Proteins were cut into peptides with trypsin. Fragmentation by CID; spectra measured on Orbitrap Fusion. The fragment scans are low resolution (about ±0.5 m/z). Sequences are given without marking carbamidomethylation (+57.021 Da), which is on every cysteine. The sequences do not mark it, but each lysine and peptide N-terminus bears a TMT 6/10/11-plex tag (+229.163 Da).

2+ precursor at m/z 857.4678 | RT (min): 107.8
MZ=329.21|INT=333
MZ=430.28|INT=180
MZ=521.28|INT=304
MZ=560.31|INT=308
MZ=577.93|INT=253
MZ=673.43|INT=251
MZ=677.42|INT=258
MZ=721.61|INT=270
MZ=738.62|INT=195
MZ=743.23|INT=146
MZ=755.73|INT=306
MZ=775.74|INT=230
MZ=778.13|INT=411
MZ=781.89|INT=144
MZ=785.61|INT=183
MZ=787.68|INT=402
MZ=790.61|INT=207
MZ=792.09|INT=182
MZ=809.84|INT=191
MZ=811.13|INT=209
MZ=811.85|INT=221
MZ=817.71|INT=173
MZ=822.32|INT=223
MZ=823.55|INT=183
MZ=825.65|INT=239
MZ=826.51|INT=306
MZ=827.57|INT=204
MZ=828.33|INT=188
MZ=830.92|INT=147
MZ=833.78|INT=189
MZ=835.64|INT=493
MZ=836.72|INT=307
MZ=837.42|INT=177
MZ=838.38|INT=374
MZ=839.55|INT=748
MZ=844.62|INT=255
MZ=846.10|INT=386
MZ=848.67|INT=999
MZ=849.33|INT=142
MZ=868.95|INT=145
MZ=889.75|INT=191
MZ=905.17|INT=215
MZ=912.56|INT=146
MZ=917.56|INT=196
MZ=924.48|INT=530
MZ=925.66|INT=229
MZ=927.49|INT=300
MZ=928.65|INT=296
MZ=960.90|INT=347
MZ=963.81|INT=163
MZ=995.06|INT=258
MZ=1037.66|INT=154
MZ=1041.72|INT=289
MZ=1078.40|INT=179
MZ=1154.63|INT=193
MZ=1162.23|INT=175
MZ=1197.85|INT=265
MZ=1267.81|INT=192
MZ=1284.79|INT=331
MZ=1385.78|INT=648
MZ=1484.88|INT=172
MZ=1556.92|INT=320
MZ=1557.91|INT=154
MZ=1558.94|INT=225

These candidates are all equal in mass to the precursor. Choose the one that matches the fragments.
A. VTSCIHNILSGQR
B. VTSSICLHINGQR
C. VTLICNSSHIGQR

The answer is VTSCIHNILSGQR, option A. The counts of b and y ions that match are 18 for A, 7 for B and 5 for C.

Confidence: 99%
Fragment annotation: {"b1": 329.21, "b2": 430.28, "b7++": 521.28, "y5": 560.31, "b8++": 577.93, "y6": 673.43, "b4": 677.42, "y7": 787.68, "b5": 790.61, "precursor-H2O++": 848.67, "y8": 924.48, "y8 isotope": 925.66, "b6": 927.49, "y9": 1037.66, "b7": 1041.72, "b8": 1154.63, "y10": 1197.85, "b9": 1267.81, "y11": 1284.79, "y12": 1385.78}